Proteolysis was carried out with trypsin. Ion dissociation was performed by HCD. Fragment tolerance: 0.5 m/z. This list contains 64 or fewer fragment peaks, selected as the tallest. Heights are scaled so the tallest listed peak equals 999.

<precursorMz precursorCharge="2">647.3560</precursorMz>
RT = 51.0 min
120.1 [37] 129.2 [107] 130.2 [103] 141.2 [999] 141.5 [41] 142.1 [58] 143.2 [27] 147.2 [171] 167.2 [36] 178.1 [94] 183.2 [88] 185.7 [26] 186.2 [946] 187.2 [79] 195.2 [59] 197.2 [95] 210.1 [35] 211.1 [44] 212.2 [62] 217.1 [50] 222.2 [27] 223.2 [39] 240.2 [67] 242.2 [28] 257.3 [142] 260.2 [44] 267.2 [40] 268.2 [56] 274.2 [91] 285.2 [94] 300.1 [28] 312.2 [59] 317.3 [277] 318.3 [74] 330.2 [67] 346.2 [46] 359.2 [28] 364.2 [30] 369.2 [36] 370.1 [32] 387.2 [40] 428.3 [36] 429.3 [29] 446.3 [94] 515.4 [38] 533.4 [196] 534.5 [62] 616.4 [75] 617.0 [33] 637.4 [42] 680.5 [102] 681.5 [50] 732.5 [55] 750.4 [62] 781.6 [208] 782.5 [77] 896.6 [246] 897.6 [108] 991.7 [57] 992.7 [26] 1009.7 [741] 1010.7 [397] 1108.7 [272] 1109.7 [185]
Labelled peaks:
* 120.1 = imm F
* 129.2 = y1-H2O
* 147.2 = y1
* 186.2 = b1
* 242.2 = y2-H2O
* 257.3 = a2
* 260.2 = y2
* 268.2 = b2-NH3
* 285.2 = b2
* 317.3 = y3
* 428.3 = y4-H2O
* 446.3 = y4
* 515.4 = y5-H2O
* 533.4 = y5
* 534.5 = y5 iso1
* 680.5 = y6
* 681.5 = y6 iso1
* 781.6 = y7
* 782.5 = y7 iso1
* 896.6 = y8
* 897.6 = y8 iso1
* 991.7 = y9-H2O
* 1009.7 = y9
* 1010.7 = y9 iso1
* 1108.7 = y10
* 1109.7 = y10 iso1
Putative peptide: [Carbamidomethyl]-KVLDTFSEGLK
Probability: 80%
Alternative assignments: K[Carbamidomethyl]VLDTFSEGLK 10%
Too few site-determining ions to place the modification firmly.
Precursor neutral mass: 1292.697 Da